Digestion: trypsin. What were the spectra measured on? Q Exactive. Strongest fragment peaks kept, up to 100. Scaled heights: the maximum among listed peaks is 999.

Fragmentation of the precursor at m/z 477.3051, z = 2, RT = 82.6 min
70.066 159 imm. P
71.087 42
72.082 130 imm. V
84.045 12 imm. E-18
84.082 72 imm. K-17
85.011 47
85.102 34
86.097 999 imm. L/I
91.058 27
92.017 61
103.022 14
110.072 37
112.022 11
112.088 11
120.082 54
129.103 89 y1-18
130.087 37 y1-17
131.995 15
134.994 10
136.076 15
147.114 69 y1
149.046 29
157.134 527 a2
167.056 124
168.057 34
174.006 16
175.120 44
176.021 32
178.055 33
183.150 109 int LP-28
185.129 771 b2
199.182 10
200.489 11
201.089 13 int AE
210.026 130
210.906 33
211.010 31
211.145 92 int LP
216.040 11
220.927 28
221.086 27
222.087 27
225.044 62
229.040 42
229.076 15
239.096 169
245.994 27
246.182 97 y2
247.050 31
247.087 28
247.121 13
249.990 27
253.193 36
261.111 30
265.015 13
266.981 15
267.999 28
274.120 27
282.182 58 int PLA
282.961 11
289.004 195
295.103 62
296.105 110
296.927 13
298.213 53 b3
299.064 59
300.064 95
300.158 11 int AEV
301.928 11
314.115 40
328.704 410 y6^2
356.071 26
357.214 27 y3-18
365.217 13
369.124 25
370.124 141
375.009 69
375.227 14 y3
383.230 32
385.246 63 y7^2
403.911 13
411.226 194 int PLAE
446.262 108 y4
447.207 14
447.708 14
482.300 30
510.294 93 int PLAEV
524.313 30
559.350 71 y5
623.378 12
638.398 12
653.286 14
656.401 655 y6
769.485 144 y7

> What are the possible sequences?
ALLPLAEVK
Certainty: confident, 99%